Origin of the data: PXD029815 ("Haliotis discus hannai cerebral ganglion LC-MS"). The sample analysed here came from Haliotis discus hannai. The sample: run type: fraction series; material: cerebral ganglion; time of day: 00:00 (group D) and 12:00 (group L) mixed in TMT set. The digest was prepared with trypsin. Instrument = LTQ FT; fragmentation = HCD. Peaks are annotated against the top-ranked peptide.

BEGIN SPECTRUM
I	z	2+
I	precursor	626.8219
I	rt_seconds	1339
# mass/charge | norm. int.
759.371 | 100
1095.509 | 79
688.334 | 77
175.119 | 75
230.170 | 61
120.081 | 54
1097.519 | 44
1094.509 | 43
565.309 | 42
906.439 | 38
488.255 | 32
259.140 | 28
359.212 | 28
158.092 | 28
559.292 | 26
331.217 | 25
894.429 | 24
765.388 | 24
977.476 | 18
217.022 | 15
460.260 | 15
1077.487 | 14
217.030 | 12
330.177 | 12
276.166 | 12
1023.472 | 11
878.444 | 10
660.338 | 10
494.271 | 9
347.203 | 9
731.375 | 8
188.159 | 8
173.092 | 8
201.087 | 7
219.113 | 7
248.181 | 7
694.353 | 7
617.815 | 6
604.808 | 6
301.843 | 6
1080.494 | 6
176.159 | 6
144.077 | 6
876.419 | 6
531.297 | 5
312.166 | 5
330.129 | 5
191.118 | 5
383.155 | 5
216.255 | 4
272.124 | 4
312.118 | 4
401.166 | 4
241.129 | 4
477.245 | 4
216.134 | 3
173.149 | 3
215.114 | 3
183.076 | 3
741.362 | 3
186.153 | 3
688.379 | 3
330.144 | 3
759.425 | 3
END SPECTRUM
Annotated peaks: immonium F (120.08); y1-NH3 (158.09); AT internal (173.09); y1 (175.12); EA-H2O internal (183.08); AF-CO internal (191.12); EA internal (201.09); AF internal (219.11); cleaved tag (230.17); y2-NH3 (259.14); AEA internal (272.12); y2 (276.17); EAE-H2O internal (312.12); EAE internal (330.13); y3-NH3 (330.18); a1 (331.22); y3 (347.20); b1 (359.21); EAEA internal (401.17); a2 (460.26); y4-NH3 (477.25); b2 (488.26); y4 (494.27); a3 (531.30); b3 (559.29); y5 (565.31); p-H2O(2+) (617.82); a4 (660.34); b4 (688.33); y6 (694.35); a5 (731.38); b5-H2O (741.36); b5 (759.37); y7 (765.39); y8-H2O (876.42); a6 (878.44); y8 (894.43); b6 (906.44); b7 (977.48)
Possible peptides:
- (+229.16)-EEAEAFATR, 99%
Calculated mass: 1251.6298 Da
Mass error: -0.5 ppm
Explained intensity: 73%
Cleavage: one end was not made by the enzyme
Order not shown by the fragments: none